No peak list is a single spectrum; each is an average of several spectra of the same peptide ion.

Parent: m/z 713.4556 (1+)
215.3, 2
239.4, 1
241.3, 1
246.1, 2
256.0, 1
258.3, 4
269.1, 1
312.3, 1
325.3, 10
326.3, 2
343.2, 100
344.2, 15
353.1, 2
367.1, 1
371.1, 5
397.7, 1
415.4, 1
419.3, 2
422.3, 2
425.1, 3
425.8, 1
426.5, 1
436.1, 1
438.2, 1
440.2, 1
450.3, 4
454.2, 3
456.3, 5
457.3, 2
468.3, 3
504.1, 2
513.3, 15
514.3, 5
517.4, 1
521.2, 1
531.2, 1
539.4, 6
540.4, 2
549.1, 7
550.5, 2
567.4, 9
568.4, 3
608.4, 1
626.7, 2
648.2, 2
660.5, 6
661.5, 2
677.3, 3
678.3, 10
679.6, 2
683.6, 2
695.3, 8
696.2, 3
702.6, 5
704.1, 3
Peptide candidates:
* SLGLPVK (near certain, 99%)
Mods: none
Formula: C33H60N8O9
Backbone bonds with an ion: 3 of 6
From protein: Threonine synthase (thrC, P00934)
Residues: 261-267
Organism: Escherichia coli
Residues the ladder does not order: S1-L2, L4-V6
Peak assignments: 456.3 y4, 513.3 y5, 567.4 b6, 325.3 y3-18, 450.3 b5-18, 343.2 y3 or a4, 695.3 p-18, 457.3 y4 M+1, 514.3 y5 M+1, 568.4 b6 M+1

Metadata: The sample derives from Escherichia coli. Fragmentation was carried out by CID. Low-resolution MS/MS; allow 0.5 m/z on fragment masses.